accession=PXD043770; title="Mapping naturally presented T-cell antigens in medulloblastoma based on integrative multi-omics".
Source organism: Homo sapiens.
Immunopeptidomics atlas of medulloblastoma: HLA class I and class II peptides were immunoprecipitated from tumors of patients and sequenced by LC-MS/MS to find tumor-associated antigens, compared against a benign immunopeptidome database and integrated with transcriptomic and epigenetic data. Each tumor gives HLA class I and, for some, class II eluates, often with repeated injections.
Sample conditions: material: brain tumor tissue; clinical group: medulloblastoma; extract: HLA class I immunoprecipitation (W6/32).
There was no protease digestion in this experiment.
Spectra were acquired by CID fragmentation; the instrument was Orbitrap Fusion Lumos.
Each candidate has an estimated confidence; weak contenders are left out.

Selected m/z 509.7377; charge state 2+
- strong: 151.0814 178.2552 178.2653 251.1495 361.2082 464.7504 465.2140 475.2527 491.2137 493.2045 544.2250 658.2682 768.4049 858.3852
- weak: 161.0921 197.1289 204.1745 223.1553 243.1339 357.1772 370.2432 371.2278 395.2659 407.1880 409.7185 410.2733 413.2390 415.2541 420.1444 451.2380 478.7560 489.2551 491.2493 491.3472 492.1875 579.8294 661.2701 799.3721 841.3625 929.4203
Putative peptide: AEDDLNTVAA - 90%
Chemical formula: C41H67N11O19 | Mass error: -0.6 ppm | Explained intensity: 33% | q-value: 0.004 | Stretches of unproven order: A1-L5, T7-V8
Peak labels:
* 161.0921 = y2
* 361.2082 = y4
* 475.2527 = y5
* 544.2250 = b5
* 658.2682 = b6
* 858.3852 = b8
* 929.4203 = b9
* 841.3625 = b8-17